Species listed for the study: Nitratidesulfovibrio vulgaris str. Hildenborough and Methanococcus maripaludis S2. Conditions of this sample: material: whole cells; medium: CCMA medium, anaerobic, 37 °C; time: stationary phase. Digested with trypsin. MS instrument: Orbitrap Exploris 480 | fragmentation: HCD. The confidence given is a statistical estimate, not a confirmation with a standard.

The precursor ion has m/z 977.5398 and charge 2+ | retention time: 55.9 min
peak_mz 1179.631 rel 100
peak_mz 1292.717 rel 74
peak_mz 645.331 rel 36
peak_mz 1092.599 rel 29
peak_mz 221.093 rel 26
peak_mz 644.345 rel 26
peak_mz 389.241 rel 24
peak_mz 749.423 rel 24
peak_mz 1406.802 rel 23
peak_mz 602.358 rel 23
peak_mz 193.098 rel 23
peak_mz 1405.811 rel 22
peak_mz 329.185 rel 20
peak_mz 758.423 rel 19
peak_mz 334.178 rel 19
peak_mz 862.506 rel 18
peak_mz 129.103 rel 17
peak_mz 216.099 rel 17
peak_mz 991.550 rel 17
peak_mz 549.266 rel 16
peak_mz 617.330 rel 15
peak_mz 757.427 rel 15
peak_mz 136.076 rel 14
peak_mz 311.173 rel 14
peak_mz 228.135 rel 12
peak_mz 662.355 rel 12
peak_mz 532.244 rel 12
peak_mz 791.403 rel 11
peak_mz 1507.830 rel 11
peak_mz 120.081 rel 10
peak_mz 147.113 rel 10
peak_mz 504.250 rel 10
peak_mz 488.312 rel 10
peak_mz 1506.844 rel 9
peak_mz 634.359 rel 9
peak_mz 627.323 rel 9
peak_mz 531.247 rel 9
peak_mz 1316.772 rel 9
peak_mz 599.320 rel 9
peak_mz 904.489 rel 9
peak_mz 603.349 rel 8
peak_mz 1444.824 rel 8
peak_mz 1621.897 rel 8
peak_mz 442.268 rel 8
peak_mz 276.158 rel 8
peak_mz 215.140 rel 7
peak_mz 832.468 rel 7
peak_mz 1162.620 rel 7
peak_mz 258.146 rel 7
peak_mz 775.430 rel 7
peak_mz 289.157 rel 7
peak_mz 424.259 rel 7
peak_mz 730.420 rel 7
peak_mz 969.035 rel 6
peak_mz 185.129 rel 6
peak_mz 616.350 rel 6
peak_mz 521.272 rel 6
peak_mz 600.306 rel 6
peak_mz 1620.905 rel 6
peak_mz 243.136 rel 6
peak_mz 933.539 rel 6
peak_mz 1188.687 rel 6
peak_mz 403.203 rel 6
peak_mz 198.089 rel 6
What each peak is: imm. F = 120.081 | y1-H2O = 129.103 | imm. Y = 136.076 | y1 = 147.113 | a2 = 193.098 | internal NT-H2O = 198.089 | internal TL = 215.140 | internal NT = 216.099 | b2 = 221.093 | internal LN = 228.135 | internal EL = 243.136 | y2-H2O = 258.146 | y2 = 276.158 | internal LNT-H2O = 311.173 | internal LNT = 329.185 | b3 = 334.178 | y3 = 389.241 | internal LNTL = 442.268 | y4 = 488.312 | internal ELFN = 504.250 | a5 = 521.272 | b5-NH3 = 532.244 | b5 = 549.266 | y5 = 602.358 | a6 = 634.359 | b6-H2O = 644.345 | b6-NH3 = 645.331 | b6 = 662.355 | y6 = 749.423 | b7-H2O = 757.427 | b7-NH3 = 758.423 | b7 = 775.430 | y7 = 862.506 | p-NH3(2+) = 969.035 | y8 = 991.550 | y9 = 1092.599 | y10-NH3 = 1162.620 | y10 = 1179.631 | y11 = 1292.717 | y12 = 1405.811 | y13 = 1506.844 | y14 = 1620.905 | y14 13C = 1621.897
Rank 1: GYLNTLISTELFNVLEK, high
Modifications: none
Formula: C90H144N20O28
Theoretical neutral mass: 1953.0459 Da
Error: +9.8 ppm
Bond coverage: 15 of 16
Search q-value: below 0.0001
From protein: Phosphoribosylaminoimidazole-succinocarboxamide synthase (purC, Q6LZT3)
Position in protein: 56-72
Protein's organism: Methanococcus maripaludis
Neutral mass: 1953.065 Da